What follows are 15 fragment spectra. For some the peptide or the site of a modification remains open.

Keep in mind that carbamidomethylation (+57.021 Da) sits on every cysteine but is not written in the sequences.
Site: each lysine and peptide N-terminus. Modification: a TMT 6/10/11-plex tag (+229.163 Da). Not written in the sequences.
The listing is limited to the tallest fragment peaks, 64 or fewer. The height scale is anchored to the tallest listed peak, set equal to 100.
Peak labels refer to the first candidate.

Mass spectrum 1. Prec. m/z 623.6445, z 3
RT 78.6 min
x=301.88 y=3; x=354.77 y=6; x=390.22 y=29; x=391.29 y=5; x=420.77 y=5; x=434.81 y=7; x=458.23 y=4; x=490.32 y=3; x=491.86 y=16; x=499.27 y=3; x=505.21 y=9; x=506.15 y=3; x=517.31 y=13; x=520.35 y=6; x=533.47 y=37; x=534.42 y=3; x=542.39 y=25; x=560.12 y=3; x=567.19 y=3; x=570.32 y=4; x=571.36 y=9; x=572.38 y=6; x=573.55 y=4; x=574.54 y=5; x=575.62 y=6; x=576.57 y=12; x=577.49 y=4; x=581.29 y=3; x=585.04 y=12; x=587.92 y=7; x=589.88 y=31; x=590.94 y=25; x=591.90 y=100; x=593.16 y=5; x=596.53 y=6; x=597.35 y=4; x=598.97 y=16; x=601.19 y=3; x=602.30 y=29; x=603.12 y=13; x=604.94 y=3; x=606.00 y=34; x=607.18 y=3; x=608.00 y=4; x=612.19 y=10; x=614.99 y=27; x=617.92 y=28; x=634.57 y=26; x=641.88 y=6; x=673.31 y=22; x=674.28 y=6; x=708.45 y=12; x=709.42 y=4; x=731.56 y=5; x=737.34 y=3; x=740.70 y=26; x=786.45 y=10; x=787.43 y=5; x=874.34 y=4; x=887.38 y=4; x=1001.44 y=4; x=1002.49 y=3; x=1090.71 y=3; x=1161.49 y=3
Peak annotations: 354.77 is b4^2+ | 390.22 is y4 | 391.29 is y4 iso1 | 434.81 is b5^2+ | 458.23 is b2 | 491.86 is b6^2+ | 505.21 is y5 | 506.15 is y5 iso1 | 533.47 is b7-H2O^2+ | 542.39 is b7^2+ | 571.36 is b3 | 581.29 is y11^2+ | 589.88 is b8-H2O^2+ | 598.97 is b8^2+ | 602.30 is y6 | 603.12 is y6 iso1 | 617.92 is precursor-H2O^3+ | 634.57 is b9^2+ | 673.31 is y7 | 674.28 is y7 iso1 | 708.45 is b4 | 709.42 is b4 iso1 | 740.70 is b11^2+ | 786.45 is y8 | 787.43 is y8 iso1 | 887.38 is y9 | 1001.44 is y10 | 1161.49 is y11
ID: NNIHCNTIAPN[Deamidated]AGSR
Posterior probability: 98%
Could also be: n/a
Elemental formula: C73[13C]4H126N25[15N]O26S | Error: -2.4 ppm | Intensity explained: 53% | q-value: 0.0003 | Protein match: Peroxisomal multifunctional enzyme type 2 (Hsd17b4, P97852) | Taxon: Rattus norvegicus

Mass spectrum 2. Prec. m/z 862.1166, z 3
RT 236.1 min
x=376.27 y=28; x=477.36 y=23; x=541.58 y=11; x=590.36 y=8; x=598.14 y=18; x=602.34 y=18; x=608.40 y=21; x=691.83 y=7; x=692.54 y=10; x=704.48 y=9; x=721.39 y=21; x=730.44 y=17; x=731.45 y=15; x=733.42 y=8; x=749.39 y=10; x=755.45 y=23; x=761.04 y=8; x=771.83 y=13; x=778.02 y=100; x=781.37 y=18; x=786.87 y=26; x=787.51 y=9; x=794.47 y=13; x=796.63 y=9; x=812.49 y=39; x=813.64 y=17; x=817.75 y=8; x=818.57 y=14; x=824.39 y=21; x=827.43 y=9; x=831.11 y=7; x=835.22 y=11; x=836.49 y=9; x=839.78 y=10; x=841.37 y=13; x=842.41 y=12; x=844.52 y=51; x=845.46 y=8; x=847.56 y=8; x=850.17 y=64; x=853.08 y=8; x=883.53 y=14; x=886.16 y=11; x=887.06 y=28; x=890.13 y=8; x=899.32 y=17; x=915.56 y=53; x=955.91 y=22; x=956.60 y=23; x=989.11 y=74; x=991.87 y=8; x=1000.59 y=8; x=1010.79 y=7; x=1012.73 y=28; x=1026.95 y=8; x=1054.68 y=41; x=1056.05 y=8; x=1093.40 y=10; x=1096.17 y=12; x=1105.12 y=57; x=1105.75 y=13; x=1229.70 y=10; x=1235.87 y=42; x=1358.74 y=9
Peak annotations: 376.27 is y1 | 477.36 is y2 | 590.36 is y3-H2O | 608.40 is y3 | 721.39 is b11-H2O^2+ | 730.44 is b11^2+ | 755.45 is y4 | 778.02 is b12-H2O^2+ | 786.87 is b12^2+ | 794.47 is y5-H2O | 812.49 is y5 | 813.64 is y5 iso1 | 883.53 is y6 | 887.06 is b14^2+ | 915.56 is b15^2+ | 956.60 is b7 | 989.11 is b16^2+ | 1054.68 is b17^2+ | 1096.17 is b18-H2O^2+ | 1105.12 is b18^2+ | 1229.70 is b9 | 1358.74 is b10
ID: ANALEEVCIETIEAGFMTK
Posterior probability: 90%
Could also be: n/a
Elemental formula: C107[13C]8H188N24[15N]2O36S2 | Error: -1.9 ppm | Intensity explained: 52% | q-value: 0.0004

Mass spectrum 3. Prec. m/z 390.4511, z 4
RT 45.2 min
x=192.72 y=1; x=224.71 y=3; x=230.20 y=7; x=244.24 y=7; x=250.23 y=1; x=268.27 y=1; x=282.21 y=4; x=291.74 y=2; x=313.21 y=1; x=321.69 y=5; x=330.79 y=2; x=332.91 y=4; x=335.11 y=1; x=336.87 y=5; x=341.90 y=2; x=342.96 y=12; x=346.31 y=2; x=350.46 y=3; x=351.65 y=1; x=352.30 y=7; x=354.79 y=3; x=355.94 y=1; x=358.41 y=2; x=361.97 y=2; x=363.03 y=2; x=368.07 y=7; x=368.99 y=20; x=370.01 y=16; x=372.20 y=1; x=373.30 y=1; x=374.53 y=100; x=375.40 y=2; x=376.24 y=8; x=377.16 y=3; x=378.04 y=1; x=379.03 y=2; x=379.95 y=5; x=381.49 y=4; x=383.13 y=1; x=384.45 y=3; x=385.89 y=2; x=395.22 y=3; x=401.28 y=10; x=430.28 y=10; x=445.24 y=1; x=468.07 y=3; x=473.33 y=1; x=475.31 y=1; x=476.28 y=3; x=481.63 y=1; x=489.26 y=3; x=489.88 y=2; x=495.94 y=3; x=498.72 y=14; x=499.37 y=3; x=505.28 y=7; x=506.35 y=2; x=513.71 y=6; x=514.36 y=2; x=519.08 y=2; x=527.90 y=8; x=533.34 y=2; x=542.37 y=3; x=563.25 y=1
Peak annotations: 376.24 is y1 | 430.28 is y5^2+ | 476.28 is b2 | 498.72 is y6^2+ | 505.28 is y2 | 506.35 is y2 iso1 | 527.90 is b7^2+
ID: M[Oxidation]VSHCGHEK
Posterior probability: 99%
Could also be: n/a
Elemental formula: C59[13C]8H109N17[15N]2O19S2 | Error: -2.9 ppm | Intensity explained: 14% | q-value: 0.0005 | Protein match: Galectin-3-binding protein (Lgals3bp, O70513) | Taxon: Rattus norvegicus

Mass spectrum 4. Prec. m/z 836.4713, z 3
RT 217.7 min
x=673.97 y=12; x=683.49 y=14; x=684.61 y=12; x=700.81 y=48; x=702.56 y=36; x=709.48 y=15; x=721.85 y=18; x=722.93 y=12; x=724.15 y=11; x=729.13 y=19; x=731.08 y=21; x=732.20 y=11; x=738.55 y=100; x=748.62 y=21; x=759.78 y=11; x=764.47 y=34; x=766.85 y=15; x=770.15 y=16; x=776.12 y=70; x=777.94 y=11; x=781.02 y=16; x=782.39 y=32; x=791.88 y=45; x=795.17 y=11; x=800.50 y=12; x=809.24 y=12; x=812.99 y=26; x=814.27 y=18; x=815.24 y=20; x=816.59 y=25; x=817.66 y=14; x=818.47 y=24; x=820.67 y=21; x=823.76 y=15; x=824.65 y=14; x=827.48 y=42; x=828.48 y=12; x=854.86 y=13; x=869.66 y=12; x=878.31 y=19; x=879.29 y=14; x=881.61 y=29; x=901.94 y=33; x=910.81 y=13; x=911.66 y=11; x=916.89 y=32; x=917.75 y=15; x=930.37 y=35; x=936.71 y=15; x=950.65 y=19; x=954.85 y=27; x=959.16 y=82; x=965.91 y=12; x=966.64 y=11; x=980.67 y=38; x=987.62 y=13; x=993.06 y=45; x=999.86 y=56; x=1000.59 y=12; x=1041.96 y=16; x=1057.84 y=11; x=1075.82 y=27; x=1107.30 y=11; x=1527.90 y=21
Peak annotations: 683.49 is b5 | 700.81 is b18^3+ | 738.55 is b19^3+ | 764.47 is y13^2+ | 782.39 is b6 | 795.17 is b14-H2O^2+ | 814.27 is y14^2+ | 881.61 is b7 | 950.65 is b16^2+ | 980.67 is b8 | 1000.59 is y8 | 1107.30 is b19^2+ | 1527.90 is y13
ID: VAAPDVVVPTLDTVRHEALLY
Posterior probability: 50%
Could also be: n/a

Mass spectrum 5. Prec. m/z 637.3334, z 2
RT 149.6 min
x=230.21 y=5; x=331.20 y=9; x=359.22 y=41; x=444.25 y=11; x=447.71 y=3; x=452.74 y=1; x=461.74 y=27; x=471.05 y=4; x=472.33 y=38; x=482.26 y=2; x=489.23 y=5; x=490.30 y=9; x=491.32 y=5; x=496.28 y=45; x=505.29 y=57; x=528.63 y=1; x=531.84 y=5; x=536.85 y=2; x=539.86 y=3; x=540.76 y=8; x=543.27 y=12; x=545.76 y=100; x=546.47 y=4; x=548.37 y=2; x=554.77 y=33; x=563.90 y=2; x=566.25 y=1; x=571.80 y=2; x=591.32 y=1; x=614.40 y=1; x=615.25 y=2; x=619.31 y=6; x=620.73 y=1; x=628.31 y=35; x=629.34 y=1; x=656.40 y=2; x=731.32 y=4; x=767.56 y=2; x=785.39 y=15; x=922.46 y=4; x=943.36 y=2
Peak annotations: 331.20 is b1 | 461.74 is b6^2+ | 472.33 is y8^2+ | 489.23 is y4 | 505.29 is b7^2+ | 543.27 is b3 | 554.77 is b8^2+ | 628.31 is precursor-H2O^2+ | 656.40 is b4 | 731.32 is y6 | 785.39 is b5 | 922.46 is b6
ID: TPDLEHSVF
Posterior probability: 99%
Could also be: n/a
Elemental formula: C55[13C]4H89N12[15N]O18 | Error: -2.4 ppm | Intensity explained: 47% | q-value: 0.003

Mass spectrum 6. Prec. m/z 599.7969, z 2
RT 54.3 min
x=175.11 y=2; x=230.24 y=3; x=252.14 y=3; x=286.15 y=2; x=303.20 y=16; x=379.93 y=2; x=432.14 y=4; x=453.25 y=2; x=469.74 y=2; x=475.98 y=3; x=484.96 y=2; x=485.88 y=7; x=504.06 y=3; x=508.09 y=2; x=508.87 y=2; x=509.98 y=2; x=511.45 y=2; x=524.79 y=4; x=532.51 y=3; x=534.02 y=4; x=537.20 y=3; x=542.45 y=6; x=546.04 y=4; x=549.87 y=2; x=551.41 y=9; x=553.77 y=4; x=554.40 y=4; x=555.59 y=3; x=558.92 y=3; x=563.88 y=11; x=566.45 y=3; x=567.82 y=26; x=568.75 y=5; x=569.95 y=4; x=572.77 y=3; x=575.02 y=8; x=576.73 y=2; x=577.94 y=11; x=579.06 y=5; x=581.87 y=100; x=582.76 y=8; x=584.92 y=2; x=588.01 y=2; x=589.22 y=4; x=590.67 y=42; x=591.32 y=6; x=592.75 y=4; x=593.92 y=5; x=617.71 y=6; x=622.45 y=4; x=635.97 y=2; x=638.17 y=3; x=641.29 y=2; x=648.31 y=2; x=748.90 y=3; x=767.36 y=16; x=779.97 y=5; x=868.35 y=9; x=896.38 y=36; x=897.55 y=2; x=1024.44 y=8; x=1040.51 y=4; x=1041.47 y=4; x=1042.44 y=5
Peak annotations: 175.11 is y1 | 286.15 is y2-NH3 | 303.20 is y2 or a1 | 432.14 is y3 | 551.41 is b3 | 590.67 is precursor-H2O^2+ | 648.31 is y5 | 767.36 is b5 | 868.35 is y7 | 896.38 is b6 | 897.55 is b6 iso1 | 1024.44 is b7
ID: TYGSEEQR
Posterior probability: 99%
Could also be: n/a
Elemental formula: C47[13C]4H80N13[15N]O19 | Error: -3.0 ppm | Intensity explained: 32% | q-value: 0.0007 | Protein match: Glutaryl-CoA dehydrogenase, mitochondrial (Gcdh, A6IY64) | Taxon: Rattus norvegicus

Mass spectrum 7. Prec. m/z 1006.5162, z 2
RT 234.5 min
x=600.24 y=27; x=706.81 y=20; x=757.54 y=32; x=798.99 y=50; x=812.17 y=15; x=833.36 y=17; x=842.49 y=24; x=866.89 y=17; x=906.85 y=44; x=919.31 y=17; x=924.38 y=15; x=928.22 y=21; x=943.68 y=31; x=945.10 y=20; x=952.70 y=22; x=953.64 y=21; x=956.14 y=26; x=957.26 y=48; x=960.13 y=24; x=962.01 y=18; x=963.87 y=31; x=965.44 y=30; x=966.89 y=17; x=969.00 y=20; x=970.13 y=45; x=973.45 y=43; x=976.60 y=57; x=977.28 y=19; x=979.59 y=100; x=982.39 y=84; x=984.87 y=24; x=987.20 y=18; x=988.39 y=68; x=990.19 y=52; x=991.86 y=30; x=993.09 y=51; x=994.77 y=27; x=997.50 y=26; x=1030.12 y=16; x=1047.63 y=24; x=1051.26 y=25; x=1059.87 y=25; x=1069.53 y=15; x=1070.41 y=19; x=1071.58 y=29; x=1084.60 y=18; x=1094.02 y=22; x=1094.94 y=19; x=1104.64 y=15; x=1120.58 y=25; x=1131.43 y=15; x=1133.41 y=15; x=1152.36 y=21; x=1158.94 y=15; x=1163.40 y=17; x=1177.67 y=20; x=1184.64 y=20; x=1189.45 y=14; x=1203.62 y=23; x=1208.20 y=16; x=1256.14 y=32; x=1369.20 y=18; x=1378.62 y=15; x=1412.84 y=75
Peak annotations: none
ID: no confident match

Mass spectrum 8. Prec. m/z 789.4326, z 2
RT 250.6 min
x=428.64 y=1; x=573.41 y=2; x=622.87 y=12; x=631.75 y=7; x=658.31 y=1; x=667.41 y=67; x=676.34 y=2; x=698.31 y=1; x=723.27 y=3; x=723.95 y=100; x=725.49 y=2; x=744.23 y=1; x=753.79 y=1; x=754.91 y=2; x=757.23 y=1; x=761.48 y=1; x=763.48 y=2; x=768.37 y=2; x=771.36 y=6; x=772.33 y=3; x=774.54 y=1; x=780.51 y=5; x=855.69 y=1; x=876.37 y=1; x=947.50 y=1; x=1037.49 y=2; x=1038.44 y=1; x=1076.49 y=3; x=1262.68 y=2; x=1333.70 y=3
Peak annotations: 780.51 is precursor-H2O^2+ | 947.50 is b7 | 1076.49 is b8 | 1262.68 is b10 | 1333.70 is b11
ID: DGDFVLAESVAIL
Posterior probability: 90%
Could also be: n/a
Elemental formula: C69[13C]4H117N14[15N]O23 | Error: -2.8 ppm | Intensity explained: 6% | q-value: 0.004

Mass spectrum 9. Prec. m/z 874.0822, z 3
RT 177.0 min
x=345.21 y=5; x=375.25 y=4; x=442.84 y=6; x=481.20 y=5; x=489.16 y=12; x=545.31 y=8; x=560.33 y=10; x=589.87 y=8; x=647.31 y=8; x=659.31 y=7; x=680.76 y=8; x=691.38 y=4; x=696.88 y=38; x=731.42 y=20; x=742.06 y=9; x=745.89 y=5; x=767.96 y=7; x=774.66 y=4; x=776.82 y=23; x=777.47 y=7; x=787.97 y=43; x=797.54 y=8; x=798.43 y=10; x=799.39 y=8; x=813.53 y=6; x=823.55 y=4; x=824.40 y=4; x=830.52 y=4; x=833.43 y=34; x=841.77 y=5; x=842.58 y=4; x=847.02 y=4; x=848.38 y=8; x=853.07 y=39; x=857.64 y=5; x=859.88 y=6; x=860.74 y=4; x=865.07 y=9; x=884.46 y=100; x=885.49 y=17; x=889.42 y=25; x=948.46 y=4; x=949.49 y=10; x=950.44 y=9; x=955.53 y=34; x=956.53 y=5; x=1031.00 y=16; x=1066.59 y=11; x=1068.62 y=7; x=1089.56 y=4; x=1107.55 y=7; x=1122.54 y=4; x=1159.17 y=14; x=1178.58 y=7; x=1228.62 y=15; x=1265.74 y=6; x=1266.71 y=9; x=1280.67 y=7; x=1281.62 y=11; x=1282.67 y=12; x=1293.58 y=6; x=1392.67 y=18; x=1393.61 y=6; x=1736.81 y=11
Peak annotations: 375.25 is y3 | 442.84 is y8^2+ | 489.16 is y4 | 560.33 is y5 | 647.31 is b10^2+ | 659.31 is y6 | 696.88 is b11^2+ | 767.96 is b12-H2O^2+ | 776.82 is b12^2+ | 833.43 is b13^2+ | 859.88 is b14-H2O^2+ | 884.46 is y8 | 885.49 is y8 iso1 | 889.42 is b6 | 948.46 is a7 | 955.53 is y9 | 956.53 is y9 iso1 | 1031.00 is b17^2+ | 1066.59 is y20^2+ or b18^2+ | 1068.62 is y10 | 1089.56 is b8-H2O | 1107.55 is b8 | 1159.17 is b20^2+ | 1178.58 is b9 | 1228.62 is y11 | 1293.58 is b10 | 1392.67 is b11 | 1393.61 is b11 iso1 | 1736.81 is b14
ID: CVGDEVSMADVCLAPQVANAER
Posterior probability: 99%
Could also be: n/a
Elemental formula: C104[13C]4H179N30[15N]O38S3 | Error: -1.8 ppm | Intensity explained: 60% | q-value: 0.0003 | Protein match: Maleylacetoacetate isomerase (Gstz1, P57113) | Taxon: Rattus norvegicus

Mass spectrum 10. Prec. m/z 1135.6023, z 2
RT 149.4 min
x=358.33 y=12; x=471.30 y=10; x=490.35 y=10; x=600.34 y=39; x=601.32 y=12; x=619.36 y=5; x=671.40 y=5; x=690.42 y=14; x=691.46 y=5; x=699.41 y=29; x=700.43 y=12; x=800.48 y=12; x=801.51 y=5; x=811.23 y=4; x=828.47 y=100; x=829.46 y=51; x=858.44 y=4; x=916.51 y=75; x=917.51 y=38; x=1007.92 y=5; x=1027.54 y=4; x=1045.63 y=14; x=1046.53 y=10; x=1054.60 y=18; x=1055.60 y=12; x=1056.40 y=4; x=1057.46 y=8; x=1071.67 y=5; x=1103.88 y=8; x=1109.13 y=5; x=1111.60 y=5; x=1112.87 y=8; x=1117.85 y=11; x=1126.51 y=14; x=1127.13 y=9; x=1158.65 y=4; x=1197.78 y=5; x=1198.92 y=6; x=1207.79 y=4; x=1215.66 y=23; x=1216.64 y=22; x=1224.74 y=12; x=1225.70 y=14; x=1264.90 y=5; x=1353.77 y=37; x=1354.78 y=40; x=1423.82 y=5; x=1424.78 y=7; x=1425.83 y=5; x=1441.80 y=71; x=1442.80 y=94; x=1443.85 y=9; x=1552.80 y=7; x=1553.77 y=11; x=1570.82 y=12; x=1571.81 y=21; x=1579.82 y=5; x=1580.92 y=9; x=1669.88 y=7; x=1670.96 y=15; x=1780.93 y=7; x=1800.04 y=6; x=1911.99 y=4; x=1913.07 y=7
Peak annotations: 358.33 is b1 or y1-H2O | 471.30 is b2 | 490.35 is y2 | 600.34 is b3 | 601.32 is b3 iso1 | 619.36 is y3 | 671.40 is a4 | 690.42 is y4 | 691.46 is y4 iso1 | 699.41 is b4 | 700.43 is b4 iso1 | 800.48 is a5 | 828.47 is b5 | 829.46 is b5 iso1 | 916.51 is y6 | 917.51 is y6 iso1 | 1027.54 is y7-H2O | 1045.63 is y7 | 1046.53 is y7 iso1 | 1054.60 is b7 | 1055.60 is b7 iso1 | 1111.60 is b8 | 1158.65 is y8 | 1197.78 is y9-H2O | 1207.79 is b9-NH3 | 1215.66 is y9 | 1216.64 is y9 iso1 | 1224.74 is b9 | 1353.77 is b10 | 1423.82 is y11-H2O | 1424.78 is y11-NH3 | 1425.83 is y11-NH3 iso1 | 1441.80 is y11 | 1552.80 is y12-H2O | 1553.77 is y12-NH3 | 1570.82 is y12 | 1579.82 is b12 | 1669.88 is y13 | 1780.93 is y14-H2O | 1911.99 is y15
ID: QLEVEPEGLEPEAENK as its M+1 isotope
Posterior probability: 99%
Could also be: n/a
Elemental formula: C93[13C]8H163N21[15N]2O35 | Intensity explained: 70% | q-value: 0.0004 | Protein match: Lon protease homolog, mitochondrial (Lonp1, Q924S5) | Taxon: Rattus norvegicus

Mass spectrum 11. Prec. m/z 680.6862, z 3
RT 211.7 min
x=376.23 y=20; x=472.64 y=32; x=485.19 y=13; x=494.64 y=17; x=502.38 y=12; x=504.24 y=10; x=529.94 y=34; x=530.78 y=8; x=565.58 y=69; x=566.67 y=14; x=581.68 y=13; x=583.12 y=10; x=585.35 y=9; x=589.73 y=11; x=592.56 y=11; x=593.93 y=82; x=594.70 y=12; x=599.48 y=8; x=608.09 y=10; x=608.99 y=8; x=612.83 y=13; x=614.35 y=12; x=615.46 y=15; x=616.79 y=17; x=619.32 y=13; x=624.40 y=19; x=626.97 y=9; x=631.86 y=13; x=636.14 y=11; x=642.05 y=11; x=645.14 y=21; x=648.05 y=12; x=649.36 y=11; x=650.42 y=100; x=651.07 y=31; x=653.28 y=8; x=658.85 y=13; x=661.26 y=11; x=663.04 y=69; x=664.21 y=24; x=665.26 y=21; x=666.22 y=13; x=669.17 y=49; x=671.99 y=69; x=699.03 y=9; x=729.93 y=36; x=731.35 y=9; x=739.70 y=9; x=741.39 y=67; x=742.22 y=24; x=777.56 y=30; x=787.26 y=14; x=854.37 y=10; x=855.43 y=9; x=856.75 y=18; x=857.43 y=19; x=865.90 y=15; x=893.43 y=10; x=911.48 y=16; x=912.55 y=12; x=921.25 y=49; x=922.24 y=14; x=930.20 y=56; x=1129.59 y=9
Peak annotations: 565.58 is b9^2+ | 583.12 is y5 | 593.93 is b10^2+ | 650.42 is b11^2+ | 741.39 is y7 | 742.22 is y7 iso1 | 777.56 is b5 | 787.26 is b14^2+ | 854.37 is y8 | 911.48 is y9 | 912.55 is y9 iso1 | 921.25 is b17-H2O^2+ | 930.20 is b17^2+ | 1129.59 is b9
ID: VVYGEPIAAGLGTDGTQY
Posterior probability: 90%
Could also be: n/a
Elemental formula: C89[13C]4H143N20[15N]O30 | Error: -2.3 ppm | Intensity explained: 39% | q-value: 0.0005 | Protein match: Dihydropyrimidinase (Dpys, Q63150) | Taxon: Rattus norvegicus

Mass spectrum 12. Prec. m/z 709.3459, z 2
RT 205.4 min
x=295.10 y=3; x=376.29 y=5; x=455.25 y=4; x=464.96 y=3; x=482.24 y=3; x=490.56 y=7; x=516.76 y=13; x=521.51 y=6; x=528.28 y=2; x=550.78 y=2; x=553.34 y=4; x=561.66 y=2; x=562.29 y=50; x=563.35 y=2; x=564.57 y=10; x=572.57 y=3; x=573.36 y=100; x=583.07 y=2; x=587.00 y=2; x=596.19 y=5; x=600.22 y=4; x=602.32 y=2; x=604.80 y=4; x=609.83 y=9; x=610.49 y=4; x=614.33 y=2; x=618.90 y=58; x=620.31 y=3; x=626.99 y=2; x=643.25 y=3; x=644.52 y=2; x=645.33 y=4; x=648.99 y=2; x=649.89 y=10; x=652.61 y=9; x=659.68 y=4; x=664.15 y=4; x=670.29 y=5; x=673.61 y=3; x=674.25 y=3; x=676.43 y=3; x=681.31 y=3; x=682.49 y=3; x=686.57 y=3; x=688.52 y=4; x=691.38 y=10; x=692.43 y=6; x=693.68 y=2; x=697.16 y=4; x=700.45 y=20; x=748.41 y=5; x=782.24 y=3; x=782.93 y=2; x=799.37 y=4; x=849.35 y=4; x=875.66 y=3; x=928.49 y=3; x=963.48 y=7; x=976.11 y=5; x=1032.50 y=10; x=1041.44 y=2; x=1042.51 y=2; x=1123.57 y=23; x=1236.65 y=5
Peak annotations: 295.10 is y2 | 455.25 is y3 | 670.29 is y5 | 700.45 is precursor-H2O^2+ | 748.41 is b4 | 782.24 is y6-NH3 | 799.37 is y6 | 849.35 is b5 | 928.49 is y7 | 963.48 is b6 | 1041.44 is y8 | 1123.57 is b7 | 1236.65 is b8
ID: FLEETNCLY
Posterior probability: 99%
Could also be: n/a
Elemental formula: C61[13C]4H97N12[15N]O20S | Error: -1.8 ppm | Intensity explained: 18% | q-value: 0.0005 | Protein match: Cullin-4A (Cul4a, B2RYJ3) | Taxon: Rattus norvegicus

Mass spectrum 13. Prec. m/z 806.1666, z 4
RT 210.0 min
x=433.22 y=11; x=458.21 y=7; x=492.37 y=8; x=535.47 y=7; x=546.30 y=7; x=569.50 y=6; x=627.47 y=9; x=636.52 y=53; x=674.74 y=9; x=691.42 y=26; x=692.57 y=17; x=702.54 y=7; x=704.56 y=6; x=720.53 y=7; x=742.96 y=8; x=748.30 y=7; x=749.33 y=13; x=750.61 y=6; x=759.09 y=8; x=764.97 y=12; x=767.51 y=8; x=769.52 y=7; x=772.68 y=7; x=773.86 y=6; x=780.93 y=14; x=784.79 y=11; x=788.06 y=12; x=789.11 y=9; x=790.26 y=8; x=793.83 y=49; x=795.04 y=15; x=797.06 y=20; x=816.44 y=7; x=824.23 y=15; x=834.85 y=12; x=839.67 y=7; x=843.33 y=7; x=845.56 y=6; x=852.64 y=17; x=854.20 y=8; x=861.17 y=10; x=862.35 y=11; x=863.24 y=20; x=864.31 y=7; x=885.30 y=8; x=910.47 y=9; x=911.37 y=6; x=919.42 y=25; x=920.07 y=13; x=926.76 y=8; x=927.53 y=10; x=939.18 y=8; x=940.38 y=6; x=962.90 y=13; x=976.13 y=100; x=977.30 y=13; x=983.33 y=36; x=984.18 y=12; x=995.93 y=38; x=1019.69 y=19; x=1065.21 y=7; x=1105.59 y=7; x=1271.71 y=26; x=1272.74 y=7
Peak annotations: 492.37 is b2 | 636.52 is y11^2+ | 749.33 is y13^2+ | 767.51 is y19^3+ | 816.44 is y6 | 863.24 is b12^2+ | 910.47 is b13-H2O^2+ | 919.42 is b13^2+ | 927.53 is y7-H2O | 976.13 is b14^2+ | 1271.71 is y11 | 1272.74 is y11 iso1
ID: FDPFADASKGDDLLPAGTEDYIHIR
Posterior probability: 80%
Could also be: n/a

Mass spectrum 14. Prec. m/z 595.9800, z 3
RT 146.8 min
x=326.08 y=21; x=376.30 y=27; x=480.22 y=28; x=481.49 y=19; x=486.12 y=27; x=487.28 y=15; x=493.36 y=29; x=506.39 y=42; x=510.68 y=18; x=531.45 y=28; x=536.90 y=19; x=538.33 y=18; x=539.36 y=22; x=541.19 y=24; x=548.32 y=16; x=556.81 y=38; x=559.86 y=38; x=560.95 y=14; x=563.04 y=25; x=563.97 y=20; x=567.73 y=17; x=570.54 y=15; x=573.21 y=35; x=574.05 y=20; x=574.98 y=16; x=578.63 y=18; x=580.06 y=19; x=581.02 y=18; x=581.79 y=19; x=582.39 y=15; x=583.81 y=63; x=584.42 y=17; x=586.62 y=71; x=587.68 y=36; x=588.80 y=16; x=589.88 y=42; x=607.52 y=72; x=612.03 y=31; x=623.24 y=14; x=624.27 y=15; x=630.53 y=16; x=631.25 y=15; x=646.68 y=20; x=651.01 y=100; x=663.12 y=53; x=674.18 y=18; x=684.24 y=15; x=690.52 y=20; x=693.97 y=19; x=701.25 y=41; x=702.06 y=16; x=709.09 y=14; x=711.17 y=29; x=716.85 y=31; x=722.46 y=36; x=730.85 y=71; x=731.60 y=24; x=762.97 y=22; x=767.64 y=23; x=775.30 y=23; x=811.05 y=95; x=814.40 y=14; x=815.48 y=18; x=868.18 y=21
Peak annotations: 326.08 is y2 | 486.12 is y3 | 506.39 is b5^2+ | 539.36 is b3 | 556.81 is b6^2+ | 573.21 is y4 | 607.52 is b7^2+ | 624.27 is y8^2+ | 651.01 is b8^2+ | 674.18 is y5 or y9^2+ | 722.46 is y10^2+ | 730.85 is b9^2+ | 775.30 is y6 | 811.05 is b10^2+
ID: LPVDKTTSCCF
Posterior probability: 99%
Could also be: n/a
Elemental formula: C72[13C]8H130N16[15N]2O23S2 | Error: -1.4 ppm | Intensity explained: 34% | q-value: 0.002 | Protein match: Regucalcin (Rgn, Q03336) | Taxon: Rattus norvegicus

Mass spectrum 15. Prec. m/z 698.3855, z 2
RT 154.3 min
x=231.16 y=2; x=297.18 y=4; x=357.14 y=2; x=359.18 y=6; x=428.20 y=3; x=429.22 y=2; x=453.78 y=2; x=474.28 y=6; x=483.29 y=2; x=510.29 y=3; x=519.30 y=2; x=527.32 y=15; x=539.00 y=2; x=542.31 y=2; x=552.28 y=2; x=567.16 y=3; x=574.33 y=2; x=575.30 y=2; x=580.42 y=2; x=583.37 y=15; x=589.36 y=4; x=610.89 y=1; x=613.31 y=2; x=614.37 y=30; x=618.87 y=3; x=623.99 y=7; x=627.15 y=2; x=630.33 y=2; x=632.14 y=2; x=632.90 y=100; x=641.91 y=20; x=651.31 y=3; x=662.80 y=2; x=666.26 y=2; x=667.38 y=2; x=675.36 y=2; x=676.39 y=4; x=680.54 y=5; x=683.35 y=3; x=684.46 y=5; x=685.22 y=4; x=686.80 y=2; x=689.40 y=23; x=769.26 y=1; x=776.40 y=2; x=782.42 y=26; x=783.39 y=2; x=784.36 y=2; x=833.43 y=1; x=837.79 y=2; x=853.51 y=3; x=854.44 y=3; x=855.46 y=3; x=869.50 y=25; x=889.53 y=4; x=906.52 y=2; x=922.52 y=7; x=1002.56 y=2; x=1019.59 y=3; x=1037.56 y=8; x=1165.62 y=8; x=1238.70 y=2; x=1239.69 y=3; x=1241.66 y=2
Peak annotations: 231.16 is y2 | 510.29 is y5-NH3 | 527.32 is y5 | 614.37 is y6 or b4 | 667.38 is y7-H2O | 683.35 is a5 | 689.40 is precursor-H2O^2+ | 782.42 is y8 or b6 | 869.50 is b7 | 1037.56 is y11 or b9 | 1165.62 is b10
ID: EGPTPASPAQVL
Posterior probability: 99%
Could also be: n/a
Elemental formula: C59[13C]4H103N14[15N]O20 | Error: -3.1 ppm | Intensity explained: 35% | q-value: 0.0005 | Protein match: Triokinase/FMN cyclase (Tkfc, Q4KLZ6) | Taxon: Rattus norvegicus

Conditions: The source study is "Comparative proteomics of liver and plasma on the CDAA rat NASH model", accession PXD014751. Source organism: Rattus norvegicus. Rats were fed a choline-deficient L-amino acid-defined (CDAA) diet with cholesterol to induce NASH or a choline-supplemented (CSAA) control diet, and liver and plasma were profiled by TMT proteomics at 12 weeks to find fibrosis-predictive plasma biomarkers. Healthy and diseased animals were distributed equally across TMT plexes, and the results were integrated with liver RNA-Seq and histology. Conditions of this sample: strain: Han Wistar (RjHan:WI); time: 12 weeks on diet; diet: CDAA and CSAA animals mixed in one TMT plex. The peptides result from digestion with trypsin. Mass spectrometer: Orbitrap Fusion Lumos. Fragmentation method: CID. Fragment m/z values are accurate only to about 0.5.